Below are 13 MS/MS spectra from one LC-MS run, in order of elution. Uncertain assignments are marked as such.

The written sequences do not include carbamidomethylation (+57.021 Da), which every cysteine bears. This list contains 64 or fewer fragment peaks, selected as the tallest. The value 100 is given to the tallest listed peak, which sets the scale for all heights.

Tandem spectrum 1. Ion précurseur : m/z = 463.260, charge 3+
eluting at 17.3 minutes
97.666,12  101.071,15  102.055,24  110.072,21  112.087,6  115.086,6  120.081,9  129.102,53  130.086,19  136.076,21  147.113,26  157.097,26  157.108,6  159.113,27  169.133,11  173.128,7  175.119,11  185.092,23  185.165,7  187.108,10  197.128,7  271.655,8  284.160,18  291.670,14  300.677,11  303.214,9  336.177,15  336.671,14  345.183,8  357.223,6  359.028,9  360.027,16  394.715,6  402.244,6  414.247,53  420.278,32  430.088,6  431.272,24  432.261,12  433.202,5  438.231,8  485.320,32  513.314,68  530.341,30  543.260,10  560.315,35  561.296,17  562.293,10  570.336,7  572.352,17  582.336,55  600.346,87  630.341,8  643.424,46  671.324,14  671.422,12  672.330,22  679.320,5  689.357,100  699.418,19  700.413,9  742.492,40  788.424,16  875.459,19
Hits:
* RVTGVSVQEQ(+0.98)RK (prob. 60%)
* RVTGVSVQ(+0.98)EQRK (prob. 30%)
Localization is not certain.
Measured neutral mass: 1386.758 Da
Peak assignments, assuming the first:
101.071  imm. Q
102.055  imm. E
112.087  imm. R-NH3
120.081  b2-NH3(2+)
129.102  y1-H2O
130.086  y1-NH3
147.113  y1
157.097  int(GV)
159.113  int(VS-CO)
187.108  int(VS)
291.670  b6-H2O(2+)
300.677  b6(2+)
303.214  y2
336.177  y5-H2O(2+)
336.671  y5-NH3(2+)
345.183  y5(2+)
357.223  b3
394.715  y6(2+)
414.247  b4
432.261  y3
438.231  y7(2+)
485.320  a5
513.314  b5
561.296  y4
572.352  a6
582.336  b6-H2O
600.346  b6
671.422  a7
672.330  y5-NH3
689.357  y5
699.418  b7
788.424  y6
875.459  y7

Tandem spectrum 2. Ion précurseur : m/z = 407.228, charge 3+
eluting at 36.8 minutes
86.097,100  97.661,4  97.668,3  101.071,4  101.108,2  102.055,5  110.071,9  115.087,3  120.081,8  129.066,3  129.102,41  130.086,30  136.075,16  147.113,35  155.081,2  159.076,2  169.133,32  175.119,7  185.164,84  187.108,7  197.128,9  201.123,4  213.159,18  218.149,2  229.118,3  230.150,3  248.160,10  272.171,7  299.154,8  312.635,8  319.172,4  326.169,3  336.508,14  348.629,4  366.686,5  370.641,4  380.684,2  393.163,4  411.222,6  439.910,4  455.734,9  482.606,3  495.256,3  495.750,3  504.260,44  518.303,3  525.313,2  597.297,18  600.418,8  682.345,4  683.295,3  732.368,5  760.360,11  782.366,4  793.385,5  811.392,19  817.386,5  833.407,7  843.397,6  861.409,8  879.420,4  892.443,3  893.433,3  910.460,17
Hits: no reliable match
Measured neutral mass: 1218.662 Da

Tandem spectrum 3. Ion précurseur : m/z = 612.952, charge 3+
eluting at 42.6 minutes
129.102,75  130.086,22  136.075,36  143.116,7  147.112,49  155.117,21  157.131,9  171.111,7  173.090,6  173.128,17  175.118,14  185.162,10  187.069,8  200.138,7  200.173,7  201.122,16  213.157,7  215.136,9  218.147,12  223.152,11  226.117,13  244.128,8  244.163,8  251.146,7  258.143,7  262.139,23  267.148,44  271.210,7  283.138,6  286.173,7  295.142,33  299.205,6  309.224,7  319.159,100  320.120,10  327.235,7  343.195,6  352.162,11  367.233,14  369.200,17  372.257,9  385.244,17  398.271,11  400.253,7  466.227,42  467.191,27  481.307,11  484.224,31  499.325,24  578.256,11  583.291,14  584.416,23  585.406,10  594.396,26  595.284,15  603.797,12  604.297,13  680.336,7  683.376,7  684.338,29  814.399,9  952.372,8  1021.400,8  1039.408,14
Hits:
* KDVSYDEDSITVDGHR selected as M+1 (prob. 99%)
Elemental formula: C76H118N22O31 | Calculated mass: 1834.8333 Da | Measured neutral mass: 1835.834 Da (M+1 peak)
Peak assignments:
136.075  imm. Y
175.118  y1
226.117  b2-H2O
244.128  b2
343.195  b3
369.200  y3
484.224  y4
583.291  y5
684.338  y6
1021.400  b9-H2O
1039.408  b9

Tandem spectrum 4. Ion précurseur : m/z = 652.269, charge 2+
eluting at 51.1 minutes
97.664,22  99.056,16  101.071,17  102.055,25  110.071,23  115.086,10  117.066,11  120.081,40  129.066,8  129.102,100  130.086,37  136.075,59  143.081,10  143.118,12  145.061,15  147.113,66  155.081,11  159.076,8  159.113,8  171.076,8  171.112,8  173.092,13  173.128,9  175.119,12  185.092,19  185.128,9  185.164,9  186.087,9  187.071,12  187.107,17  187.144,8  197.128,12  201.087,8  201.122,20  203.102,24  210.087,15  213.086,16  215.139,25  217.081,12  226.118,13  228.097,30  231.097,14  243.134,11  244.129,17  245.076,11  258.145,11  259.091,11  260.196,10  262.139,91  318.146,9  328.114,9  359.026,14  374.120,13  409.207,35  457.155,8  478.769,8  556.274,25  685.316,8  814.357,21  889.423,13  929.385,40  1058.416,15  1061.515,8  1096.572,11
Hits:
* GSTEDEQ(+0.98)FFDK (prob. 99%)
Elemental formula: C56H78N12O24 | Calculated mass: 1302.5252 Da | Measured neutral mass: 1302.523 Da
Peak assignments:
102.055  imm. E
117.066  a2
120.081  imm. F
129.102  y1-H2O
130.086  y1-NH3
145.061  b2
147.113  y1
228.097  b3-H2O
244.129  y2-H2O
262.139  y2
374.120  int(EDE)
409.207  y3
556.274  y4
685.316  y5
814.357  y6
929.385  y7
1058.416  y8

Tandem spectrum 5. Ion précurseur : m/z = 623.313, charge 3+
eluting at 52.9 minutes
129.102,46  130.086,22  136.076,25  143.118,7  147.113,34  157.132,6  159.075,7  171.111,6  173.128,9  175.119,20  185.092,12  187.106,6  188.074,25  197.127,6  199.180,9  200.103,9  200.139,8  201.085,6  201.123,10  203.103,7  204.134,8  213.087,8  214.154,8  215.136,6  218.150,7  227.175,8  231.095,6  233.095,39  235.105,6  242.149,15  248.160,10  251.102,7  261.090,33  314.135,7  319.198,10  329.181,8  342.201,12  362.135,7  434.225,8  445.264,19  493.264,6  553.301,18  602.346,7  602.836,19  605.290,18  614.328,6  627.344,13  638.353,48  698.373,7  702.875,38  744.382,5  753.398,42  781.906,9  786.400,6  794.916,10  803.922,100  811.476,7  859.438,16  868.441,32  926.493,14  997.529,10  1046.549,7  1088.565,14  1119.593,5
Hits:
* METTEAVSETRSVAVTR selected as M+1 (prob. 99%)
Elemental formula: C75H131N23O30S | Calculated mass: 1865.9153 Da | Measured neutral mass: 1866.917 Da (M+1 peak)
Peak assignments:
143.118  int(AV-CO)
171.111  int(AV)
173.128  int(VT-CO)
175.119  y1
185.092  int(TT-H2O)
187.106  int(VS)
201.085  int(EA)
201.123  int(VT)
203.103  int(TT)
213.087  int(ET-H2O)
231.095  int(ET)
233.095  a2
261.090  b2
362.135  b3
445.264  y8(2+)
553.301  y10(2+)
602.836  y11(2+)
638.353  y12(2+)
702.875  y13(2+)
753.398  y14(2+)
794.916  y15-H2O(2+)
803.922  y15(2+)
859.438  y16-H2O(2+)
868.441  y16(2+)
1088.565  y10-NH3

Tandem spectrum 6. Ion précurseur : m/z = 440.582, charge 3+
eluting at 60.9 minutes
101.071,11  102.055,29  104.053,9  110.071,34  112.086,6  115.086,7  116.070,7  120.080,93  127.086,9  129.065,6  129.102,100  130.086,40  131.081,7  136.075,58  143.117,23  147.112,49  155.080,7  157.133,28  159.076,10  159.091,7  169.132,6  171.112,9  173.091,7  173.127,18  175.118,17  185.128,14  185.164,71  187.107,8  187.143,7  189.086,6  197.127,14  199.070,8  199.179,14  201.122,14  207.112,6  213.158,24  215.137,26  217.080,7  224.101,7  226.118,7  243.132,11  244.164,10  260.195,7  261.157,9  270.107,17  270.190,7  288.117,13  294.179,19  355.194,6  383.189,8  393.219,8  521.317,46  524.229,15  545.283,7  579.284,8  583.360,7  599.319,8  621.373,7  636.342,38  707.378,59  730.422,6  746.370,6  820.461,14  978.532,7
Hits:
* VLESAIAN(+0.98)ARFK (prob. 50%)
* VIESAIAN(+0.98)ARFK (prob. 50%)
I/L variants: identical fragment masses.
Measured neutral mass: 1318.724 Da
Peak assignments, assuming the first:
102.055  imm. E
112.086  imm. R-NH3
120.080  imm. F
129.102  y1-H2O
130.086  y1-NH3
147.112  y1
185.164  a2
213.158  b2
270.107  int(ESA-H2O)
288.117  int(ESA)
294.179  y2
521.317  y4
545.283  y10-H2O(2+)
636.342  y5
707.378  y6
820.461  y7
978.532  y9

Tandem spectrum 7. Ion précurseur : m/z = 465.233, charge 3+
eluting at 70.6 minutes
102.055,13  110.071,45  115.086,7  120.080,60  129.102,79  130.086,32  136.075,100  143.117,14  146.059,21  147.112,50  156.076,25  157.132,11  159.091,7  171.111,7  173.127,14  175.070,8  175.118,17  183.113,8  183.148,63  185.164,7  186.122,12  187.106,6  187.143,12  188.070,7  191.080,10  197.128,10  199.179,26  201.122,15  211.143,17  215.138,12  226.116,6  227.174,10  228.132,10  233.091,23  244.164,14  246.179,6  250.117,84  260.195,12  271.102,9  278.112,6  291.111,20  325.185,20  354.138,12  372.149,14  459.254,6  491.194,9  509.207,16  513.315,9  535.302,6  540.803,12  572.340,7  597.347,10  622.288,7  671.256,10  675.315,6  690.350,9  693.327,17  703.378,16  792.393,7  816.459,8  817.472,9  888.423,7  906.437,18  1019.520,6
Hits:
* NYPINVALHTDH (prob. 99%)
Elemental formula: C62H92N18O19 | Calculated mass: 1392.6786 Da | Measured neutral mass: 1392.677 Da | Cleavage: one end was not made by the enzyme
Peak assignments:
110.071  imm. H
136.075  imm. Y
156.076  y1
250.117  a2
271.102  y2
278.112  b2
325.185  int(PIN)
354.138  y3-H2O
372.149  y3
491.194  y4-H2O
509.207  y4
622.288  y5
675.315  y6-H2O
693.327  y6
792.393  y7
888.423  y8-H2O
906.437  y8
1019.520  y9

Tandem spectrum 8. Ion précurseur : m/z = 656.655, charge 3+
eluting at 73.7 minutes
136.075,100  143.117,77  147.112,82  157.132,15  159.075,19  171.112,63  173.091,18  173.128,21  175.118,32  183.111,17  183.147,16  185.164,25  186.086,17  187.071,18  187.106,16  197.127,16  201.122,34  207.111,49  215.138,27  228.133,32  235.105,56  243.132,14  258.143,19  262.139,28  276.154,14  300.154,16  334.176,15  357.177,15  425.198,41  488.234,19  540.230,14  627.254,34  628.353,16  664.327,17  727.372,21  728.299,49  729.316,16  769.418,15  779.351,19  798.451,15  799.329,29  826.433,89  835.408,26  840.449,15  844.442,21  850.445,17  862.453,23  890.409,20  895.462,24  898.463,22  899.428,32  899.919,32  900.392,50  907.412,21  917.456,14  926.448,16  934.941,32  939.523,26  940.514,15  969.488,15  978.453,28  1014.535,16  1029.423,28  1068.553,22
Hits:
* VAEIRQQ(+0.98)IETATSDYDK (prob. 55%)
* VAEIRQ(+0.98)QIETATSDYDK (prob. 45%)
Localization is not certain.
Measured neutral mass: 1966.943 Da
Peak assignments, assuming the first:
136.075  imm. Y
143.117  a2
147.112  y1
171.112  b2
173.091  int(TA)
215.138  int(EI-CO)
243.132  int(EI)
262.139  y2
300.154  b3
425.198  y3
540.230  y4
627.254  y5
728.299  y6
799.329  y7
826.433  b7
890.409  y15-H2O(2+)
899.428  y15(2+)
900.392  y8
926.448  y16-NH3(2+)
934.941  y16(2+)
939.523  b8
1029.423  y9
1068.553  b9

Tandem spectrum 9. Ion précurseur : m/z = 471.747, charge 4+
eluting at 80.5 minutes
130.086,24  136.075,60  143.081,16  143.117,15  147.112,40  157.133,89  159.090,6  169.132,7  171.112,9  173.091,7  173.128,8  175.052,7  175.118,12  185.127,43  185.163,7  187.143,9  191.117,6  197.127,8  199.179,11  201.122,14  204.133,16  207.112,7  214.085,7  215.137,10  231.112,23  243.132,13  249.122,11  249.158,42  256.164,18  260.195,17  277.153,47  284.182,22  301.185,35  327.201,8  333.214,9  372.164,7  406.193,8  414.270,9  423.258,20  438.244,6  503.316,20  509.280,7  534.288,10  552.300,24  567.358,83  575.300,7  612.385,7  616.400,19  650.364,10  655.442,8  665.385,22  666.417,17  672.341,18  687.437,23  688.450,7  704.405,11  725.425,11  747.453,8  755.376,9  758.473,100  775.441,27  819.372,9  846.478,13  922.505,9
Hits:
* AAGLRTLYAFM(+15.99)YAHPGK selected as M+1 (prob. 99%)
Elemental formula: C87H131N23O22S | Calculated mass: 1881.9560 Da | Measured neutral mass: 1882.959 Da (M+1 peak)
Peak assignments:
130.086  y1-NH3
136.075  imm. Y
143.081  b2
147.112  y1
204.133  y2
301.185  y3
372.164  int(YAH)
438.244  y4
509.280  y5
672.341  y6
755.376  y7-CH4SO
819.372  y7
846.478  b8

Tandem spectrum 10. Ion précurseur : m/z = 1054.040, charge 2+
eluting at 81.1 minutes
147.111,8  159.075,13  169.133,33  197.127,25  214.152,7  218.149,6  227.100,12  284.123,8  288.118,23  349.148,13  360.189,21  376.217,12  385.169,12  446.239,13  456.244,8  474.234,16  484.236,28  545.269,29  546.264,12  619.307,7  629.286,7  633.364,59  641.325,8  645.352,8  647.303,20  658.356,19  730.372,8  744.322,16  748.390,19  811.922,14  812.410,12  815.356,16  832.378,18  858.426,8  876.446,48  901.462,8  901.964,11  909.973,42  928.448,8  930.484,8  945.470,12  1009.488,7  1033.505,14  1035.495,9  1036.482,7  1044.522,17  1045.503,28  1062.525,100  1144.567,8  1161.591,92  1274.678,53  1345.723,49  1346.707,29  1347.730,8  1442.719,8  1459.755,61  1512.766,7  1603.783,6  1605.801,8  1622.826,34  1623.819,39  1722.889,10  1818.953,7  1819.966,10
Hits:
* TGEPVYNAIVWQDTRTQK selected as M+1 (prob. 99%)
Elemental formula: C93H144N26O30 | Calculated mass: 2105.0542 Da | Measured neutral mass: 2106.065 Da (M+1 peak)
Peak assignments:
147.111  y1
159.075  b2
169.133  int(PV-CO)
197.127  int(PV)
227.100  int(EP)
284.123  int(GEP)
288.118  b3
349.148  int(YNA)
360.189  int(PVY)
376.217  y3
385.169  b4
456.244  a5
474.234  int(PVYN)
484.236  b5
545.269  int(PVYNA)
619.307  a6
629.286  b6-H2O
633.364  y5
647.303  b6
658.356  int(PVYNAI)
730.372  y12(2+)
744.322  b7-NH3
748.390  y6
811.922  y13(2+)
815.356  b8-NH3
832.378  b8
858.426  y7-H2O
876.446  y7
901.462  y15-NH3(2+)
901.964  y15-NH3(2+) iso1
909.973  y15(2+)
928.448  b9-NH3
945.470  b9
1044.522  b10
1045.503  y8-NH3
1062.525  y8
1144.567  y9-NH3
1161.591  y9
1274.678  y10
1345.723  y11
1442.719  y12-NH3
1459.755  y12
1605.801  y13-NH3
1622.826  y13
1623.819  y13 iso1
1818.953  y15
1819.966  y15 iso1

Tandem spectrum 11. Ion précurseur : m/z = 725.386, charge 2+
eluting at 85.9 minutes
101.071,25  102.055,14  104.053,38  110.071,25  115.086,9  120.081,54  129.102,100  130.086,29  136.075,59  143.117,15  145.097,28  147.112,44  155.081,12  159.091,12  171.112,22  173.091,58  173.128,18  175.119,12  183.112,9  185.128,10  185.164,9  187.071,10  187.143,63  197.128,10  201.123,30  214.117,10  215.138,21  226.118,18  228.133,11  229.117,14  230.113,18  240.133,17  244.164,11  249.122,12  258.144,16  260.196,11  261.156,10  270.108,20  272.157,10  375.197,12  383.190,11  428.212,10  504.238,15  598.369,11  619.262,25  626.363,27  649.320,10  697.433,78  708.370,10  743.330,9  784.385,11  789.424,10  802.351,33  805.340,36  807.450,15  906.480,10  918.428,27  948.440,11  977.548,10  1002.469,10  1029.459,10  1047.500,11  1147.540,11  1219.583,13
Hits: none found
Measured neutral mass: 1448.757 Da

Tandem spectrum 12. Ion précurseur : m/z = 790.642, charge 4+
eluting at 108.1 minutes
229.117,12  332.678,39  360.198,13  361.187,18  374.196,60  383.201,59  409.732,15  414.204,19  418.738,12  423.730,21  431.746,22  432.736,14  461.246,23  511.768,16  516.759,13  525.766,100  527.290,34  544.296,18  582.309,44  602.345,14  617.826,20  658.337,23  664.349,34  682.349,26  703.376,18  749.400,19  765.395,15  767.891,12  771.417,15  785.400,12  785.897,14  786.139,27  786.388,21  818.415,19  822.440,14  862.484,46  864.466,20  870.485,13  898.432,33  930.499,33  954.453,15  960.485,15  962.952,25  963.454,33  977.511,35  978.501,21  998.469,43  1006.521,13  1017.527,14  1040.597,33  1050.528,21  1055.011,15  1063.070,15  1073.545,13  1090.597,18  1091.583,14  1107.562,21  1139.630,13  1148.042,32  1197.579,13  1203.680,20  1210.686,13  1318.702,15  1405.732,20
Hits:
* RQEIHTVGELAECTESDLLDIRNFGQK selected as M+1 (prob. 99%)
Elemental formula: C133H216N40O47S | Calculated mass: 3157.5462 Da | Measured neutral mass: 3158.539 Da (M+1 peak)
Peak assignments:
229.117  int(DL)
332.678  b5(2+)
374.196  b6-H2O(2+)
383.201  b6(2+)
414.204  b3
423.730  b7-H2O(2+)
431.746  y7(2+)
432.736  b7(2+)
461.246  b8(2+)
516.759  b9-H2O(2+)
525.766  b9(2+)
527.290  b4
582.309  b10(2+)
602.345  y10(2+)
617.826  b11(2+)
664.349  b5
682.349  b12(2+)
703.376  y12(2+)
749.400  y6
765.395  b6
767.891  y13(2+)
786.139  parent-NH3(4+)
786.388  parent-NH3(4+) iso1
818.415  y14(2+)
862.484  y7
864.466  b7
898.432  y15(2+)
960.485  y8-NH3
962.952  y16(2+)
963.454  y16(2+) iso1
977.511  y8
998.469  y17(2+)
1050.528  b9
1055.011  y18(2+)
1090.597  y9
1148.042  y20(2+)
1197.579  y21(2+)
1203.680  y10
1318.702  y11
1405.732  y12

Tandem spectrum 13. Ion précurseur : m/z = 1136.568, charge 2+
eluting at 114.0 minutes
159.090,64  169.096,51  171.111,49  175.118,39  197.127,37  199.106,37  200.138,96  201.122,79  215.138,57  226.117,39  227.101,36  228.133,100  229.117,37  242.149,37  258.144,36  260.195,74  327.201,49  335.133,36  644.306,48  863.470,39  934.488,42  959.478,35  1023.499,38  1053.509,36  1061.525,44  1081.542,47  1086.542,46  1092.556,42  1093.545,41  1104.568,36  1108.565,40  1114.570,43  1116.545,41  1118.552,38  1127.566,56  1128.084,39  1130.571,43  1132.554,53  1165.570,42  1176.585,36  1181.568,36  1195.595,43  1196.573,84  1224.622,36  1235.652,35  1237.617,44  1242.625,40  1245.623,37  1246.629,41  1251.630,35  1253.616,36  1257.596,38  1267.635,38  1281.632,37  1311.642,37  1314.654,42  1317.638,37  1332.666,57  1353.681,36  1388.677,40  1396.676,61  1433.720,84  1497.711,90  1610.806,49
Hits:
* NLVGNYITSLDM(+15.99)AGCSVTVLK selected as M+1 (prob. 75%)
* NLVGN(+0.98)YITSLDM(+15.99)AGCSVTVLK (prob. 20%)
Deamidation and a 13C precursor both add about 1 Da.
Measured neutral mass: 2271.121 Da (M+1 peak)
Peak assignments, assuming the first:
200.138  a2
228.133  b2
260.195  y2
327.201  b3
335.133  int(GNY)
644.306  b6-NH3
863.470  y8
934.488  y9
1081.542  y10
1127.566  parent-NH3(2+)
1132.554  y11-CH4SO
1196.573  y11
1396.676  y13
1433.720  y14-CH4SO
1497.711  y14
1610.806  y15

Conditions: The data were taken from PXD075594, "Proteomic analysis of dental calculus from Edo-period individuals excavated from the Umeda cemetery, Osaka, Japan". The enzyme used for digestion was trypsin. Acquisition details: instrument Q Exactive Plus, fragmentation HCD.